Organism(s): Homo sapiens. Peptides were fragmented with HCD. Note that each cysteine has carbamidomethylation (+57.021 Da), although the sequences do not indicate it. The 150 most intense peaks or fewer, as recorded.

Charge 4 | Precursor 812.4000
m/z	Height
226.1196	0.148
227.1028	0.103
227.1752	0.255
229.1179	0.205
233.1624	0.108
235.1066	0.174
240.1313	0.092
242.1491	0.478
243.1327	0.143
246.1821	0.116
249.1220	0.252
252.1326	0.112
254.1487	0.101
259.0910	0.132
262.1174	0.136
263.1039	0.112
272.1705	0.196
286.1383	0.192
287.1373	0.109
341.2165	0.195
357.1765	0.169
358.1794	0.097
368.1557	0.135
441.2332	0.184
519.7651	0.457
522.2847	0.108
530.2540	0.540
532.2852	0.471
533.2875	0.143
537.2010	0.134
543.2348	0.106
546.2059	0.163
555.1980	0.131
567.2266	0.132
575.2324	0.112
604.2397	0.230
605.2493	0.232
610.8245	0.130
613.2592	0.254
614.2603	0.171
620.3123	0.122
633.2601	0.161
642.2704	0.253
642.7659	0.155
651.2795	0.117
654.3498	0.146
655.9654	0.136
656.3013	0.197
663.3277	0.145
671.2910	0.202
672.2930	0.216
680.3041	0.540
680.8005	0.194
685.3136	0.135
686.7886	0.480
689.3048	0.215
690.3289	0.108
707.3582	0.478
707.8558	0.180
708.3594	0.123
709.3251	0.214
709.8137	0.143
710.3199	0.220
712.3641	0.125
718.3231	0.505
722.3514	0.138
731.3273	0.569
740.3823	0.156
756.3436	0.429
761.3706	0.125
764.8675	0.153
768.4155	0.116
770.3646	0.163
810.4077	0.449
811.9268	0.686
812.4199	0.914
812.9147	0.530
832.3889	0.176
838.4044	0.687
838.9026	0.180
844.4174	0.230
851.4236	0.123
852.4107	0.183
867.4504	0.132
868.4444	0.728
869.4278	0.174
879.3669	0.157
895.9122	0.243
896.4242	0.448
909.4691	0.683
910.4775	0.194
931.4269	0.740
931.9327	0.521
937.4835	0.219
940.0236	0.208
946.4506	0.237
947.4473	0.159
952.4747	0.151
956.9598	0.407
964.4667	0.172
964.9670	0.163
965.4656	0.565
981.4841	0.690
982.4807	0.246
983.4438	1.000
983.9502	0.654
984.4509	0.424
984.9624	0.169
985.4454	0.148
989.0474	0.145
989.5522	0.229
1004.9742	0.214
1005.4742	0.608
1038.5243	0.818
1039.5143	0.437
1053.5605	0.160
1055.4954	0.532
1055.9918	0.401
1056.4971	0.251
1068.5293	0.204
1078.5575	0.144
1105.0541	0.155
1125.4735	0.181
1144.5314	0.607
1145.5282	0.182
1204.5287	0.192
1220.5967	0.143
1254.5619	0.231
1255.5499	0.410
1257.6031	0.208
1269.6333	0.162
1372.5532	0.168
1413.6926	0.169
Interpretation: AAAGNKPEAVEVTFADFDGVLYHISNPNGDK (99%)
Chemical formula: C144H216N38O48; Theoretical neutral mass: 3245.5629 Da; Mass error: +2.5 ppm; Share of listed intensity explained: 36%; Bond coverage: 17 of 30; Taxon: Homo sapiens
Fragment assignments: 530.2540 y5, 731.3273 y7, 844.4174 y8, 981.4841 y9, 1144.5314 y10, 1257.6031 y11, 1413.6926 y13, 707.3582 y13 2+, 764.8675 y14 2+, 838.4044 y15 2+, 895.9122 y16 2+, 931.4269 y17 2+, 1004.9742 y18 2+, 1055.4954 y19 2+, 810.4077 b9, 909.4691 b10, 1038.5243 b11, 519.7651 b11 2+, 868.4444 b25 3+, 964.4667 y9-NH3, 620.3123 y11-H2O 2+, 756.3436 y14-NH3 2+, 368.1557 b5-NH3, 722.3514 b8-NH3, 610.8245 b13-H2O 2+, 851.4236 b17-NH3 2+, 707.8558 y13 2+ isotope, 708.3594 y13 2+ 2nd isotope, 838.9026 y15 2+ isotope, 910.4775 b10 isotope, 931.9327 y17 2+ isotope, 982.4807 y9 isotope, 1055.9918 y19 2+ isotope, 1056.4971 y19 2+ 2nd isotope, 1145.5282 y10 isotope